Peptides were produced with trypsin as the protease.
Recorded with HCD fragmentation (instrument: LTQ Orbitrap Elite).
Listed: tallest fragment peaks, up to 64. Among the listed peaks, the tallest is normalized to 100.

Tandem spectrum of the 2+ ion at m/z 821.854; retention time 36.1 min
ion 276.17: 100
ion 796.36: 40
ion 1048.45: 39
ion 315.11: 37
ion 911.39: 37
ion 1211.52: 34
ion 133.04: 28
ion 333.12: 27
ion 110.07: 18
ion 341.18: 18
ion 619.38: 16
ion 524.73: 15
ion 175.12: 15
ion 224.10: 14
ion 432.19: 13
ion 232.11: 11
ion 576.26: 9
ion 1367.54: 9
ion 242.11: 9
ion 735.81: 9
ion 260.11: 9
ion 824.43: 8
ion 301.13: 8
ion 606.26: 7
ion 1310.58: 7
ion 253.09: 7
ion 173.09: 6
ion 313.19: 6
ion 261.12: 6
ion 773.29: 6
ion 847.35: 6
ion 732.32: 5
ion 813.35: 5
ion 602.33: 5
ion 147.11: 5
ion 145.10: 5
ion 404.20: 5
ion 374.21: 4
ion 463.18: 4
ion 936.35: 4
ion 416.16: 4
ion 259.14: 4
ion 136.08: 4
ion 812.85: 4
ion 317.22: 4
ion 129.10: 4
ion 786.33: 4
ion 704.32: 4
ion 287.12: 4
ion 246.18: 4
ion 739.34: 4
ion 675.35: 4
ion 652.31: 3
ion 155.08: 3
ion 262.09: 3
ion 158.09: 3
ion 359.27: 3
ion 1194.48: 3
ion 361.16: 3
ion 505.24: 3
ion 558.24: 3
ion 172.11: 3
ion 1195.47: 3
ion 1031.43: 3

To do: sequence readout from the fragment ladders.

The precursor at m/z 821.854, charge 2+, has a neutral mass of 1641.693 Da.

y ions read from the C-terminal end; the starting point is water plus a proton (19.018):
y1 175.12: +156.10 = R
y2 276.17: +101.05 = T
y4 505.24: +229.07 = maybe D + N; order not shown
y5 652.31: +147.07 = F
y6 739.34: +87.03 = S
y7 796.36: +57.02 = G
y8 911.39: +115.03 = D
y9 1048.45: +137.06 = H
y10 1211.52: +163.07 = Y
y11 1310.58: +99.06 = V
Subtracting the last y ion from MH+: 332.12 = an unresolved gap

b-ion ladder, read starting at the N-terminus, from a single proton (1.007):
b2 173.09: +172.08 = maybe A + T; order not shown
b3 333.12: +160.03 = C(+57.02)
b4 432.19: +99.07 = V
b6 732.32: +300.13 = maybe H + Y, or N + W; order not shown
b7 847.35: +115.03 = D
b 1367.54: +520.19 = an unresolved gap
Final b -> MH+ less water: 257.15 = maybe E + K, or R + T; order not shown

From these steps alone: {172.08}C(cam)VYHDGSF{229.07}TR.

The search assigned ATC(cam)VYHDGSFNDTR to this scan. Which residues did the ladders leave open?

AT accounts for the 172.08 gap (calc. 172.085).
ND accounts for the 229.07 gap (calc. 229.070).
Calculated mass 1641.684 Da; observed 1641.693 Da.

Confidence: 0.99
Matched peaks: 110.07 = Imm-H | 133.04 = Imm-C(cam) | 136.08 = Imm-Y | 145.10 = a2 | 155.08 = b2-H2O | 158.09 = y1-NH3 | 173.09 = b2 | 175.12 = y1 | 232.11 = internal-C(cam)V-CO | 253.09 = internal-HD | 259.14 = y2-NH3 | 260.11 = internal-C(cam)V | 262.09 = internal-TC(cam) | 276.17 = y2 | 301.13 = internal-YH | 315.11 = b3-H2O | 333.12 = b3 | 361.16 = internal-TC(cam)V | 404.20 = a4 | 416.16 = internal-YHD | 432.19 = b4 | 505.24 = y4 | 524.73 = y9++ | 606.26 = y10++ | 652.31 = y5 | 704.32 = a6 | 732.32 = b6 | 735.81 = y12++ | 739.34 = y6 | 786.33 = y13++ | 796.36 = y7 | 812.85 = prec-H2O++ | 813.35 = prec-NH3++ | 847.35 = b7 | 911.39 = y8 | 1031.43 = y9-NH3 | 1048.45 = y9 | 1194.48 = y10-NH3 | 1211.52 = y10 | 1310.58 = y11 | 1367.54 = b12